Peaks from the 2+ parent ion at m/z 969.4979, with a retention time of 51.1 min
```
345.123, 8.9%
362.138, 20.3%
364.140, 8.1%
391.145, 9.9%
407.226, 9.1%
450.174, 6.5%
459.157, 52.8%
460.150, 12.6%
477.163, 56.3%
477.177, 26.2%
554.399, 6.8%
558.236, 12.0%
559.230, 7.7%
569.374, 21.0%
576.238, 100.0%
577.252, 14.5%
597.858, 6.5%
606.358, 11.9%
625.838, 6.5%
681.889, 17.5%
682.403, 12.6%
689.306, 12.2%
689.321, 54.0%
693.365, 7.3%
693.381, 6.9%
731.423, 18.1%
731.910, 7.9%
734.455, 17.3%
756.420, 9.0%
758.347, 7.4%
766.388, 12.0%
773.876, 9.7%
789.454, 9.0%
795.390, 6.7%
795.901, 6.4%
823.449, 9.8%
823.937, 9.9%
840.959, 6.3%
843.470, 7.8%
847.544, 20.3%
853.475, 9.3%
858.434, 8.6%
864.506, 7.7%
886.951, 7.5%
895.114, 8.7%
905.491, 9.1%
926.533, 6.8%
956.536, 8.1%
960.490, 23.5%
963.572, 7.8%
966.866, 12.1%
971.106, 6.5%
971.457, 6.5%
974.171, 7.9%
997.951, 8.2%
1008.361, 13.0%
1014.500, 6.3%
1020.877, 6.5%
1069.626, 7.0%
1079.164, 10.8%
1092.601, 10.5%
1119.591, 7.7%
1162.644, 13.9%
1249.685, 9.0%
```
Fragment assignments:
m/z 407.226: y4
m/z 606.358: y6
m/z 734.455: y7
m/z 847.544: y8
m/z 1162.644: y11
m/z 1249.685: y12
m/z 681.889: y13^2
m/z 731.423: y14^2
m/z 362.138: b3
m/z 477.163: b4
m/z 576.238: b5
m/z 689.321: b6
m/z 766.388: b14^2
m/z 886.951: b17^2
m/z 459.157: b4-H2O
m/z 758.347: b7-H2O
m/z 960.490: prec-H2O^2
Hits:
* [Acetyl]-SMTDVLSAEDIKKAIGAF - very high
Molecular formula: C85H140N20O29S
Mass error: -0.2 ppm
Matched intensity: 51%
Backbone bonds with an ion: 10 of 17
From protein: Parvalbumin alpha (Pvalb, P32848)
Protein positions: 2-19
Neutral mass: 1936.981 Da

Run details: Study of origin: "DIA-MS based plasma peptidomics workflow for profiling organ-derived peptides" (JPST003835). The analysed material came from Mus musculus. The sample: material: muscle; extract: endogenous peptide extract. Digestion protocol: none (no protease). Instrument for these spectra: timsTOF HT.